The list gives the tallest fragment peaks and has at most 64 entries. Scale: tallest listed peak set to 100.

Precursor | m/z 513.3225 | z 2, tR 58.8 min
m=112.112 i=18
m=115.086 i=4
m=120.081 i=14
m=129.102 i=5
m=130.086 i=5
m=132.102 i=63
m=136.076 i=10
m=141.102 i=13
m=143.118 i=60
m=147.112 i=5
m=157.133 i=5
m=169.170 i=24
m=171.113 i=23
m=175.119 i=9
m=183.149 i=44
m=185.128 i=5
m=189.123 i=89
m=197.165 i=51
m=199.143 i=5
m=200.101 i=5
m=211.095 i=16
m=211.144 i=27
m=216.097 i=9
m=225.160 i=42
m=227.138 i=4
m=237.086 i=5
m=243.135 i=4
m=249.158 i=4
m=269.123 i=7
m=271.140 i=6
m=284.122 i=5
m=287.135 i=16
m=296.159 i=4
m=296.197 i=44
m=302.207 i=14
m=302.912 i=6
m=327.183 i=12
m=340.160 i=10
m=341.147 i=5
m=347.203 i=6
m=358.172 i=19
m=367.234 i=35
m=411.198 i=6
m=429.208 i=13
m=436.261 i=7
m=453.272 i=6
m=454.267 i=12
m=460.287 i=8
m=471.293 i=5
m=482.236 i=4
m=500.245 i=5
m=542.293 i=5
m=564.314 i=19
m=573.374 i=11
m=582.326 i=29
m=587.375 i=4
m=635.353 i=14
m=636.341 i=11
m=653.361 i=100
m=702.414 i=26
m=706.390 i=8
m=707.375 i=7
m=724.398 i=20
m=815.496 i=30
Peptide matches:
- (+26.02)-ALIEILATR, 65%
Assignments: y1 (175.12); a2 (183.15); b2 (211.14); y3 (347.20); b4 (453.27); y4 (460.29); y5 (573.37); y6 (702.41); y7 (815.50)

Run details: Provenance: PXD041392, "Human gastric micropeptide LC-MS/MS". The biological material was derived from Homo sapiens. The sample: extract: 3-10 kDa ultrafiltration fraction. Digestion: trypsin. MS/MS on Orbitrap Fusion Lumos, fragmentation by HCD.